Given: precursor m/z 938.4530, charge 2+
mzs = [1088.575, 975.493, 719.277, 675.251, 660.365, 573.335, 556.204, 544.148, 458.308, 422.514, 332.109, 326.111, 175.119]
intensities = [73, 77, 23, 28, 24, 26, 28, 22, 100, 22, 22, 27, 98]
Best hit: DDESDLILWESN(+0.98)AIVR
Reliability: probable
Alternatives: n/a
Calculated monoisotopic mass: 1874.8898 Da | Matched intensity: 82% | Cleavages seen: 7 of 15 | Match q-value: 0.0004 | Measured neutral mass: 1874.891 Da
Fragment matches:
  175.119 y1
  458.308 y4
  573.335 y5
  660.365 y6
  975.493 y8
  1088.575 y9
  675.251 b6
  544.148 b5-H2O
  332.109 a3

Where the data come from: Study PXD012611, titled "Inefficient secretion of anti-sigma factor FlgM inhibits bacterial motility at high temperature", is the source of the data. In terms of species, the sample is from Escherichia coli. Sample conditions: run type: fraction series; material: cells; pool: peptides of all growth temperatures (37°C and 42°C); extract: high pH reversed-phase peptide fraction. The protease here was trypsin. Spectrometer: Q Exactive.